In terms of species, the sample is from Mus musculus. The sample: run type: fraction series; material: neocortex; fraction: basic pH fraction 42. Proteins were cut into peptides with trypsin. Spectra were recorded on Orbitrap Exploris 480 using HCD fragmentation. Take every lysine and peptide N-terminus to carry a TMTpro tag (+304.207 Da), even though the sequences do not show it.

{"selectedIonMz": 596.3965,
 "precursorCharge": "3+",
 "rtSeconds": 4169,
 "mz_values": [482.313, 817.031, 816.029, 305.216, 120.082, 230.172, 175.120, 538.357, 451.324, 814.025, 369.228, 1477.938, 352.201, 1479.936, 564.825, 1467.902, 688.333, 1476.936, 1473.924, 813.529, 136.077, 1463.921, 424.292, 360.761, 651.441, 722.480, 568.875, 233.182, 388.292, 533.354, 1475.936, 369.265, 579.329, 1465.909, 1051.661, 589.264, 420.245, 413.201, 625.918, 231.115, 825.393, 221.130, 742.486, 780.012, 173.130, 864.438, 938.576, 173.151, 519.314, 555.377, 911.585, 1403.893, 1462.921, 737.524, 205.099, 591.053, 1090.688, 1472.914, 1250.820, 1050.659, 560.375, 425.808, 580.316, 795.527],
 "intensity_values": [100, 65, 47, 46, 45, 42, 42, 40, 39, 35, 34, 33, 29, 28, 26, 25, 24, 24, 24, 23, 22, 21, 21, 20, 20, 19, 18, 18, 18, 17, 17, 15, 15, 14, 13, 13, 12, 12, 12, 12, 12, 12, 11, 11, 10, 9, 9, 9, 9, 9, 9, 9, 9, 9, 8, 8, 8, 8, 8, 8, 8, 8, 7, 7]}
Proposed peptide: KLTNALSK - 90%
Modified residues: only the fixed ones
Theoretical neutral mass: 1786.1498 Da
Explained intensity: 18%
Bonds covered: 6 of 7
Neutral mass: 1786.168 Da
Order not shown by the fragments: T3-N4
Identified fragments:
y1 451.324
y2 538.357
y3 651.441
y4 722.480
y7 1050.659
b1 737.524
b1 2+ 369.265
b2 2+ 425.808
b4 2+ 533.354
b5 2+ 568.875
cleaved tag 305.216